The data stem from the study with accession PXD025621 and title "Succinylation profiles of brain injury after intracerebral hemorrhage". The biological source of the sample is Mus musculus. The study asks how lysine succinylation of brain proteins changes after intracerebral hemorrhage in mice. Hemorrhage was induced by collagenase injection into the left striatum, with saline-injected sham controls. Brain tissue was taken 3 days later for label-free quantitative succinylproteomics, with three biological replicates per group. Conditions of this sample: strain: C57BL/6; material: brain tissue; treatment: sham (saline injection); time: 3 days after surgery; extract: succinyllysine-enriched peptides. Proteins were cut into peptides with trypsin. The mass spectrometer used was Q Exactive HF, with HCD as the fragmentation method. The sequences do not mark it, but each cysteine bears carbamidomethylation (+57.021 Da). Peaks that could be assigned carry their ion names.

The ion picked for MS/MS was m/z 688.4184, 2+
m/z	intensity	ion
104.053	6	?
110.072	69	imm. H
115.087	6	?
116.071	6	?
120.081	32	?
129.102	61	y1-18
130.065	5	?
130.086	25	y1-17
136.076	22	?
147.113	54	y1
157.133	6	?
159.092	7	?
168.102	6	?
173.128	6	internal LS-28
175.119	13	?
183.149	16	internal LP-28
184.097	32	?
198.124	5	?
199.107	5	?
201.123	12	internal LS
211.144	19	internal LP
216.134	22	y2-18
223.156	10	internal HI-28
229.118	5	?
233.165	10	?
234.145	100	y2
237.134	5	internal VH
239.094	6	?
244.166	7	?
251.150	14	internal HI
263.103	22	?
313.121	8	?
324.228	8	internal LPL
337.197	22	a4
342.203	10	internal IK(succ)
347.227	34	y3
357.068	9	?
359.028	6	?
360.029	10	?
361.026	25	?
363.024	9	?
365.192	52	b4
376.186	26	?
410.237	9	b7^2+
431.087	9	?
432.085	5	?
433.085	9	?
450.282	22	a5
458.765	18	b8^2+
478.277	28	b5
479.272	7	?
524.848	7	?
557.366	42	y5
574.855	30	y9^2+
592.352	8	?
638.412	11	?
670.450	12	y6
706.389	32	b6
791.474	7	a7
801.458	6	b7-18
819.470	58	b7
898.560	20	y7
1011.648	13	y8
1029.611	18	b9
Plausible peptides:
1) AGVHIK(succ)LPLLSK	firm
Elemental formula: C64H110N16O17; Intensity explained: 71%; Measured neutral mass: 1374.822 Da; Residues the ladder does not order: A1-V3